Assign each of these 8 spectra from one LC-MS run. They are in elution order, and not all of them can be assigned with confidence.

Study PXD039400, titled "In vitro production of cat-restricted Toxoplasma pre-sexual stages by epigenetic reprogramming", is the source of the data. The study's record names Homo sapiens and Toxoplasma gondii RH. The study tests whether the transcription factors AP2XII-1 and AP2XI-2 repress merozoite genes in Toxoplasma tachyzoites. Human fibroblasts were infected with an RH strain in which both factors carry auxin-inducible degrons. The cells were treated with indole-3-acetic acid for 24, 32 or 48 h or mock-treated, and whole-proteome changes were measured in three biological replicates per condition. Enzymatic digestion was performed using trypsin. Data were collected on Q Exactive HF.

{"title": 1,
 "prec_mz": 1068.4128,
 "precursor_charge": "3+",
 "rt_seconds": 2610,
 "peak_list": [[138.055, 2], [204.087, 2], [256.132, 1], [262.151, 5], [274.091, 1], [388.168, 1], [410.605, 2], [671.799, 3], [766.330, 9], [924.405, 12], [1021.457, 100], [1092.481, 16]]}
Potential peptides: none found

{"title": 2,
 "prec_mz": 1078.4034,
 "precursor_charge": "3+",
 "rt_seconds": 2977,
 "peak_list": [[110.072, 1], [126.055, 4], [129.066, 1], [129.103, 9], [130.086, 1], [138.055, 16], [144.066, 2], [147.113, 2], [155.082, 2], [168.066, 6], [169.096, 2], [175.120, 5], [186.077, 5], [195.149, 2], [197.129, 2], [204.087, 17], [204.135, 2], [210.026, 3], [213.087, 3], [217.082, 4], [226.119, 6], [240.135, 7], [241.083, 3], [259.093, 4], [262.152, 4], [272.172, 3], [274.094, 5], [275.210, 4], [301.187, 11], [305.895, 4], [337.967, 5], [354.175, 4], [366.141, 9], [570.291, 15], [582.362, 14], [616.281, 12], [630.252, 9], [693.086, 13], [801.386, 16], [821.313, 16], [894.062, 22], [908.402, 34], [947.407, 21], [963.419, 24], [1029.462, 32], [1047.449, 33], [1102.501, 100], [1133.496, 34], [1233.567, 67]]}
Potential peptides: unidentified

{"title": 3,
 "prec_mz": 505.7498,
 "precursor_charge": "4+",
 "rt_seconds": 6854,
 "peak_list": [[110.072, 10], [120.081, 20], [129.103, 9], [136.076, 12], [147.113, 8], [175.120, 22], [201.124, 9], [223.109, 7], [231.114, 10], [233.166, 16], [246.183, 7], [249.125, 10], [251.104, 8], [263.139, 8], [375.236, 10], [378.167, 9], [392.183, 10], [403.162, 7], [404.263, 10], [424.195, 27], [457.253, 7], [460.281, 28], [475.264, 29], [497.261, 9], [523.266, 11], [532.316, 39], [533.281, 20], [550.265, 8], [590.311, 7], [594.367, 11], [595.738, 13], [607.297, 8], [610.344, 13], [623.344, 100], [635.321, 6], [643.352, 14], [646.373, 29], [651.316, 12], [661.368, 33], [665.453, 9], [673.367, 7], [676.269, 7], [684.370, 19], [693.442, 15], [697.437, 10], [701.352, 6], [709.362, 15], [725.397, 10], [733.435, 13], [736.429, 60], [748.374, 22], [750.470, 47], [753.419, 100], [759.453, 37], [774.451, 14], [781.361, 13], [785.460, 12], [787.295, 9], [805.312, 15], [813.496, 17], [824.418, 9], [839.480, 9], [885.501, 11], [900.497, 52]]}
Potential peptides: unidentified

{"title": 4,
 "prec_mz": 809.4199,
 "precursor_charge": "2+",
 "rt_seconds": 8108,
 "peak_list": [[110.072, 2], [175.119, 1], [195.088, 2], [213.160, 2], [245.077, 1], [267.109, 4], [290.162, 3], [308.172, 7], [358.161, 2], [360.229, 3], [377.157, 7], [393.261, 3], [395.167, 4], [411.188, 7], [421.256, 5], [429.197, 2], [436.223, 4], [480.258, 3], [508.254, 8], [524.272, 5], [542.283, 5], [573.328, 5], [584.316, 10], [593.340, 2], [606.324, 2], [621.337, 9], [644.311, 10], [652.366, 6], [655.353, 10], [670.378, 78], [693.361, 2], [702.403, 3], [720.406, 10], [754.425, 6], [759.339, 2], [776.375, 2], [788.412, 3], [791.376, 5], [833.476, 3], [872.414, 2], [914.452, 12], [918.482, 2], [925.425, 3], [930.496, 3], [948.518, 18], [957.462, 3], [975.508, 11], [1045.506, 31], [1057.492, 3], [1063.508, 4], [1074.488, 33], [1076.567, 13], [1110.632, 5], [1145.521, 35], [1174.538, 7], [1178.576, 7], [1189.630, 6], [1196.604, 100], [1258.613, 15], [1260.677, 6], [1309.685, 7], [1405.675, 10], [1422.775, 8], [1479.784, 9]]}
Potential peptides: {"LVFLAC(cam)C(cam)VAPTNPR": 0.99}
Modifications: carbamidomethylation on C6 and carbamidomethylation on C7
Cleavages seen: 9 of 13
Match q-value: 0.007
Fragment matches: 175.119: y1 | 213.160: b2 | 360.229: b3 | 584.316: y5 | 655.353: y6 | 754.425: y7 | 914.452: y8 | 1074.488: y9 | 1145.521: y10 | 1258.613: y11 | 1405.675: y12
Likely co-fragmented peptide: HEQILVLDPPTDLK [z=2] - 267.109: b2 | 395.167: b3 | 508.254: b4 | 573.328: y5 | 621.337: b5 | 670.378: y6 | 720.406: b6 | 948.518: b8

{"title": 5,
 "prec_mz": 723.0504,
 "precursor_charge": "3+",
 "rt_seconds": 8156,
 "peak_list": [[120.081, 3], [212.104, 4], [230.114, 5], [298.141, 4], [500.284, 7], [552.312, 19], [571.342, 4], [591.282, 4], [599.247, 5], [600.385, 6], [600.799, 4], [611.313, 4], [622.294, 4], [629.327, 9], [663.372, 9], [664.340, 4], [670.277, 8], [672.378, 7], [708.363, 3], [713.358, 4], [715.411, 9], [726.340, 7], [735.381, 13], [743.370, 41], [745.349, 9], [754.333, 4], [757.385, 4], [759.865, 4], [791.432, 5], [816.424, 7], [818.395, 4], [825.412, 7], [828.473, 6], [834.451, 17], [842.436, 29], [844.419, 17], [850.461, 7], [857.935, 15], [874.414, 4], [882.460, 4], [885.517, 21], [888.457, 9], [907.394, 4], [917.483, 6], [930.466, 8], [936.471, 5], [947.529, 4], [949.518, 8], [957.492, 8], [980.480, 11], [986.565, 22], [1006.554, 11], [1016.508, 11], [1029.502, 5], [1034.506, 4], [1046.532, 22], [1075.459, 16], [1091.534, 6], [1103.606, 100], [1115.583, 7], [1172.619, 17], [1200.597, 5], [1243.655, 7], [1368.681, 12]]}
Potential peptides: no confident match

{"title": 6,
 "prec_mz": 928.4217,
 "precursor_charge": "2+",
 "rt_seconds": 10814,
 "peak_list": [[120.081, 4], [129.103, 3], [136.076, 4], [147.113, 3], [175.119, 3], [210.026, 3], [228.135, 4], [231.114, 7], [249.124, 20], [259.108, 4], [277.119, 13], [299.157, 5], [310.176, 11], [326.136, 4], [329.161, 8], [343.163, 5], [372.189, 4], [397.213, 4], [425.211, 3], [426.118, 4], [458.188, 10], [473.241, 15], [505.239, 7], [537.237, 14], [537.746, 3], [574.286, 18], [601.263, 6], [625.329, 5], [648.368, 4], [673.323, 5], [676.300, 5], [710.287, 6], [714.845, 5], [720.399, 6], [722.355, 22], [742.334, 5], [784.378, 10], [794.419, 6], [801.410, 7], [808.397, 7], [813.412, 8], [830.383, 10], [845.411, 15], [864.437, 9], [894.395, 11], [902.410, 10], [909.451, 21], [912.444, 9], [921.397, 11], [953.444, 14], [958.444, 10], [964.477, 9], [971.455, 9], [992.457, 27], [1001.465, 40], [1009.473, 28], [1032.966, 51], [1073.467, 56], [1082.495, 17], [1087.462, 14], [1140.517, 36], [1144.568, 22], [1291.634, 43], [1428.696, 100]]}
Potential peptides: no reliable match
Part of the spectrum fits: EFLNDVC(cam)TDM(ox)IHFTNQNLTYYK [z=3] - 147.113: y1 | 277.119: b2 | 310.176: y2 | 473.241: y3 | 574.286: y4 | 801.410: y6 | 1144.568: y9 | 1291.634: y10 | 1428.696: y11

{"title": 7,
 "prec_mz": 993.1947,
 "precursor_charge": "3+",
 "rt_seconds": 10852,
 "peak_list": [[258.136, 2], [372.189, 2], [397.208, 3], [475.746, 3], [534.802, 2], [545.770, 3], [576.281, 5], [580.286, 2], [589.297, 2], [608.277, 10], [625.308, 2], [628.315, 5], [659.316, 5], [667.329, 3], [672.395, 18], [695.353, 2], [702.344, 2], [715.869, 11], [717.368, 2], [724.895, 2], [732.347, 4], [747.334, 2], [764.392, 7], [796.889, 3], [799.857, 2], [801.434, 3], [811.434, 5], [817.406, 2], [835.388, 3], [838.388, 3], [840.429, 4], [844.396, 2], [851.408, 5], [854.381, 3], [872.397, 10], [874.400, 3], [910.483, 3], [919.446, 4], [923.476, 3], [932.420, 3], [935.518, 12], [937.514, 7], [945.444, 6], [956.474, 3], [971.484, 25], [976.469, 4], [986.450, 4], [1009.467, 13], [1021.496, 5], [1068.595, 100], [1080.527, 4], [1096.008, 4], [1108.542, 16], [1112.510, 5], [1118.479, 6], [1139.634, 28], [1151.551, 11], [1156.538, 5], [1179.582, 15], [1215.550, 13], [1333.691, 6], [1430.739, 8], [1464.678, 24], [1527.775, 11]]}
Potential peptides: unknown

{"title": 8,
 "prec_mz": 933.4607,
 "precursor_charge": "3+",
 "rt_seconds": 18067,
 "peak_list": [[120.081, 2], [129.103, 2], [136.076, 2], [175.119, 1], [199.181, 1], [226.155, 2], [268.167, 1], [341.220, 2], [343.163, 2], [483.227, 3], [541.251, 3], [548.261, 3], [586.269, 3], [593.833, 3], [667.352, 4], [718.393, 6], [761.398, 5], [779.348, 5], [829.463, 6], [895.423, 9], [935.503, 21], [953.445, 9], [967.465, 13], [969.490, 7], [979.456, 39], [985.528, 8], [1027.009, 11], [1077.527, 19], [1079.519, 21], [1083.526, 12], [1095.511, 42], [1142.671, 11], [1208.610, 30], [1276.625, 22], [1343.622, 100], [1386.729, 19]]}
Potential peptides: {"FDREFSLAELLNSPVTPAEYEGWK": 0.60}
Fragment matches: 120.081: imm(F) | 129.103: y1-18 | 136.076: imm(Y) | 341.220: LLN internal | 548.261: b9^2 | 895.423: b7 | 979.456: y8 | 1095.511: b9 | 1208.610: b10 | 1276.625: y11